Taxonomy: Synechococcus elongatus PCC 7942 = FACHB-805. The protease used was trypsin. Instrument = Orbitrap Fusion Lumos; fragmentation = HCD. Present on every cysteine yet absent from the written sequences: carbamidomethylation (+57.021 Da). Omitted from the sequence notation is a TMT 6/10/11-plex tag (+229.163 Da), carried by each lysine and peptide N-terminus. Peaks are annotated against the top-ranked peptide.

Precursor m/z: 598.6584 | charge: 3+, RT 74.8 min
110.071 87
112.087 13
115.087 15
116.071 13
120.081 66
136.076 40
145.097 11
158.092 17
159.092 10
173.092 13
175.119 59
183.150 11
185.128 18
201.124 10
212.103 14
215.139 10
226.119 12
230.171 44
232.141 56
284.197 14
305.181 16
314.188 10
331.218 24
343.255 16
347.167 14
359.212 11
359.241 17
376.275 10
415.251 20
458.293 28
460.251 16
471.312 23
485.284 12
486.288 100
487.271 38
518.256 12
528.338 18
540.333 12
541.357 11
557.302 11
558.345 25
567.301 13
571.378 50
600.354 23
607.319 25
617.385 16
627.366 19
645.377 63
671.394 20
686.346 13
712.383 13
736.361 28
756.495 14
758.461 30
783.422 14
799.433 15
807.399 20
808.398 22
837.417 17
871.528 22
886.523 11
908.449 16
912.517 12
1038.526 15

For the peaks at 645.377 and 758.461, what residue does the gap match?
The step is 113.084; leucine or isoleucine (L/I) has residue mass 113.084 and matches it.

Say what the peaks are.
175.12 (y1 +R), 232.14 (y2 +G), 347.17 (y3 +D), 460.25 (y4 +I), 607.32 (y5 +F), 736.36 (y6 +E), 807.40 (y7 +A), 908.45 (y8 +T), 343.26 (b1 +I), 471.31 (b2 +Q), 558.35 (b3 +S), 645.38 (b4 +S), 758.46 (b5 +L), 886.52 (b6 +Q), 158.09 (y1-NH3), 540.33 (b3-H2O), 627.37 (b4-H2O), 617.39 (a4), 112.09 (imm. R-NH3), 120.08 (imm. F), 230.17 (intact tag)

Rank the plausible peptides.
IQSSLQTAEFIDGR (prob. 99%)
Further peaks fit a co-eluting peptide: EQPQAHDLELLLR [z=3] - 487.27 (b2), 712.38 (b4), 756.50 (y6), 783.42 (b5), 871.53 (y7)